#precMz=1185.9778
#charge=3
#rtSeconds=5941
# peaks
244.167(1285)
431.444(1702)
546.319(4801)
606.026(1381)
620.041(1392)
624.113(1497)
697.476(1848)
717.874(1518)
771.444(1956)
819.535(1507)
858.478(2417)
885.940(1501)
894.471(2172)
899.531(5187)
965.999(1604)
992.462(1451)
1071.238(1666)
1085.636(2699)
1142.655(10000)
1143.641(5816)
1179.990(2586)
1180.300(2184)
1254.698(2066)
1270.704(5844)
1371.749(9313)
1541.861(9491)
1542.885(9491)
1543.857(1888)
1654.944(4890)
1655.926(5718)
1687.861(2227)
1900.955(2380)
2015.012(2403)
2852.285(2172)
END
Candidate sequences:
1) EVLTDNNLGQRLFGETILGLTQGSVSDLLARPK via the M+1 peak, fair, 80%
Precursor neutral mass: 3554.912 Da (M+1 peak)
Fragment assignments: 244.167: y2+; 697.476: y6+; 899.531: y8+; 1085.636: y10+; 1142.655: y11+; 1270.704: y12+; 1371.749: y13+; 1541.861: y15+; 771.444: y15++; 1654.944: y16+; 1900.955: b17+; 885.940: b16-NH3++; 1179.990: prec-NH3+++

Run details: Sample organism: Homo sapiens. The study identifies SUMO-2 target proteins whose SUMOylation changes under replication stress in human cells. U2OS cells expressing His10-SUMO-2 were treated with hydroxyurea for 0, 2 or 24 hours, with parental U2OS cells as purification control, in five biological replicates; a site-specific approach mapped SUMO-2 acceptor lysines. Experimental condition: strain: U2OS; treatment: hydroxyurea; time: 24 h; extract: His10-SUMO-2 conjugate purification (denaturing). Protein cleavage by trypsin. The technique used to fragment the peptides was HCD.